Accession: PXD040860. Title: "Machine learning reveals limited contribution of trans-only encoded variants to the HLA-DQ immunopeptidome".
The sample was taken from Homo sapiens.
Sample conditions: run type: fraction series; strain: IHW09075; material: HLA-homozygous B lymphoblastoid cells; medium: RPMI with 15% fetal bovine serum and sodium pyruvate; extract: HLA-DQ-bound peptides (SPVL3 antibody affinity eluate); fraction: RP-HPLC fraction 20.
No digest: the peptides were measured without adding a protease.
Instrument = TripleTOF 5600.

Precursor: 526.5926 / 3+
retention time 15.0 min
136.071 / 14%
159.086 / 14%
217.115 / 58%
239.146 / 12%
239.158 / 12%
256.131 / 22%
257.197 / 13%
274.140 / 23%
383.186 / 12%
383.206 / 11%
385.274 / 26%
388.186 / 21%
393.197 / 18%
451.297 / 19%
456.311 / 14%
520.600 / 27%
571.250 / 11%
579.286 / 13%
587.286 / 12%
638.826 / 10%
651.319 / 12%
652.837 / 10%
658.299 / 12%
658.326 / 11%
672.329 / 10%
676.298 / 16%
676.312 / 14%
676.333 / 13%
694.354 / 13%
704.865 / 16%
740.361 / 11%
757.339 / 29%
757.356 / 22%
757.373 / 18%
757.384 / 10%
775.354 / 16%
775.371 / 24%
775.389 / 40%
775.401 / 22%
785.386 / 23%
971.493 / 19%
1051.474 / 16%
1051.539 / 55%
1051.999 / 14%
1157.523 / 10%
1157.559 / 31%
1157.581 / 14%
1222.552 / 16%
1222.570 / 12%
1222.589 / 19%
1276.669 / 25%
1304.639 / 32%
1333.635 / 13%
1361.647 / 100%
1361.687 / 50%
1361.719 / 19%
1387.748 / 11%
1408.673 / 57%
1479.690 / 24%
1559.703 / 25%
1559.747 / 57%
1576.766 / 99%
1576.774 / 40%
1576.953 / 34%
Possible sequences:
1. WQHHSVPVEGFGPT [0.90]
Modified residues: none
Elemental formula: C73H100N20O20
Theoretical neutral mass: 1576.7423 Da
Precursor error: +8.7 ppm
Intensity explained: 33%
Cleavages seen: 6 of 13
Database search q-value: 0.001
Protein's organism: Homo sapiens
Neutral mass: 1576.756 Da
Assignments:
136.071 / 14% ?
159.086 / 14% ?
217.115 / 58% y2
239.146 / 12% ?
239.158 / 12% ?
256.131 / 22% y3-H2O
257.197 / 13% ?
274.140 / 23% y3
383.186 / 12% ?
383.206 / 11% ?
385.274 / 26% ?
388.186 / 21% b6²⁺
393.197 / 18% ?
451.297 / 19% ?
456.311 / 14% ?
520.600 / 27% p-H2O³⁺
571.250 / 11% b4-H2O
579.286 / 13% b10²⁺
587.286 / 12% internal PVEGFG
638.826 / 10% ?
651.319 / 12% ?
652.837 / 10% b11²⁺
658.299 / 12% b5-H2O
658.326 / 11% ?
672.329 / 10% b12-H2O²⁺
676.298 / 16% b5
676.312 / 14% ?
676.333 / 13% ?
694.354 / 13% ?
704.865 / 16% ?
740.361 / 11% ?
757.339 / 29% ?
757.356 / 22% b6-H2O
757.373 / 18% ?
757.384 / 10% ?
775.354 / 16% ?
775.371 / 24% b6
775.389 / 40% ?
775.401 / 22% ?
785.386 / 23% y8-H2O
971.493 / 19% b8
1051.474 / 16% ?
1051.539 / 55% ?
1051.999 / 14% ?
1157.523 / 10% ?
1157.559 / 31% b10
1157.581 / 14% ?
1222.552 / 16% ?
1222.570 / 12% ?
1222.589 / 19% ?
1276.669 / 25% ?
1304.639 / 32% b11
1333.635 / 13% ?
1361.647 / 100% b12
1361.687 / 50% ?
1361.719 / 19% ?
1387.748 / 11% ?
1408.673 / 57% ?
1479.690 / 24% ?
1559.703 / 25% ?
1559.747 / 57% ?
1576.766 / 99% ?
1576.774 / 40% ?
1576.953 / 34% ?